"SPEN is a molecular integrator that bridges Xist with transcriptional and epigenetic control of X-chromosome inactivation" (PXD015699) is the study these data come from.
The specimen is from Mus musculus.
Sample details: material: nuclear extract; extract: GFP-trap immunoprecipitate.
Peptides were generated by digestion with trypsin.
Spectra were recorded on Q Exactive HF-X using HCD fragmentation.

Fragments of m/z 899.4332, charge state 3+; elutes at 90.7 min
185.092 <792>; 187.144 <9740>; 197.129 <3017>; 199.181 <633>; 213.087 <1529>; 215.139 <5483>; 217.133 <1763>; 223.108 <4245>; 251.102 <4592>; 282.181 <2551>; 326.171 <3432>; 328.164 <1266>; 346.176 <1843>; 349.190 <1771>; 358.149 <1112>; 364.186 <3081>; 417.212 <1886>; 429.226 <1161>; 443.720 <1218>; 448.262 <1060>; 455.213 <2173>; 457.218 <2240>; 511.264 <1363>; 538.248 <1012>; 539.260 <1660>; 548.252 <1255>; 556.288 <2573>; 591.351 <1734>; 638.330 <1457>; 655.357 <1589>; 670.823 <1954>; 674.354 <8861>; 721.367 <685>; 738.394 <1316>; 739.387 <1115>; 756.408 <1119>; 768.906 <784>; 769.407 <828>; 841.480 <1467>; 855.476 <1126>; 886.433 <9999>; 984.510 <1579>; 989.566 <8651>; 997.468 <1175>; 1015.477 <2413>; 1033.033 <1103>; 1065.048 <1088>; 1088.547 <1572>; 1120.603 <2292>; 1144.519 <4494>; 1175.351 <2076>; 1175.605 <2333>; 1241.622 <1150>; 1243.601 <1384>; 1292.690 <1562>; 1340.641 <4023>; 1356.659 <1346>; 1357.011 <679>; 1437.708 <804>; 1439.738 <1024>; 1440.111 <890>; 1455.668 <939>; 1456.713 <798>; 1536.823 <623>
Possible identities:
1) VWGNVVTVEWADPVEEPDPEVMAK (high, 99%)
Molecular formula: C122H182N28O39S; Calculated mass: 2695.2840 Da; Matched intensity: 49%; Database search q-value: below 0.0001; Protein match: Heterogeneous nuclear ribonucleoprotein Q (Hnrnpr, Q8VHM5); Organism: Mus musculus; Observed mass: 2695.278 Da; Order taken from the database: V1-N4, W10-A11, P13-V14, P17-D18, P19-E20, M22-K24
Interpreted peaks:
349.190  y3
448.262  y4
674.354  y6
886.433  y8
443.720  y8 2+
1015.477  y9
1144.519  y10
1340.641  y12
670.823  y12 2+
1455.668  y13
457.218  b4
556.288  b5
655.357  b6
756.408  b7
855.476  b8
984.510  b9
1241.622  b11
1356.659  b12
997.468  y9-H2O
539.260  b5-NH3
638.330  b6-NH3
738.394  b7-H2O
429.226  a4
185.092  int DP-CO
197.129  int PV
213.087  int DP
326.171  int PVE
358.149  int WGN
455.213  int PVEE
538.248  int PDPEV